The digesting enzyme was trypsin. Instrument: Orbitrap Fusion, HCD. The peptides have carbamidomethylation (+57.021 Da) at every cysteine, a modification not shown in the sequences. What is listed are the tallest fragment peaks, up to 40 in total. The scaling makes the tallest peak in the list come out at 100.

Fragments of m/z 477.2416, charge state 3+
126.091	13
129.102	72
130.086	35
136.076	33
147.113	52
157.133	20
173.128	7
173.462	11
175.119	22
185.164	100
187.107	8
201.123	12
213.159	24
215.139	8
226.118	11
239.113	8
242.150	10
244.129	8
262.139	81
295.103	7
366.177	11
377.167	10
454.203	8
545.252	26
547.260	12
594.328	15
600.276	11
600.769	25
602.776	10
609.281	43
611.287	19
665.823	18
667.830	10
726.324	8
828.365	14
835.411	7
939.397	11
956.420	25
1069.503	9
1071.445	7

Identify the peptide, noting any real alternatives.
* VLQGERPMAADDK 99%

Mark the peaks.
185.164 -> a2 | 262.139 -> y2 | 129.102 -> y1-H2O | 147.113 -> y1 | 609.281 -> y11++ | 130.086 -> y1-NH3 | 545.252 -> y10++ | 600.769 -> y11-NH3++ | 213.159 -> b2 | 665.823 -> y12++ | 600.276 -> y11-H2O++ | 242.150 -> internal-LQ | 377.167 -> y3 | 244.129 -> y2-H2O

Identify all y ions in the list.
y1, y2, y3, y10, y11 and y12.

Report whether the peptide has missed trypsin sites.
It has none.

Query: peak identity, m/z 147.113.
Ion y1 is the peak at m/z 147.113: the last residue (K), charge 1+.

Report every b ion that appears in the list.
b2.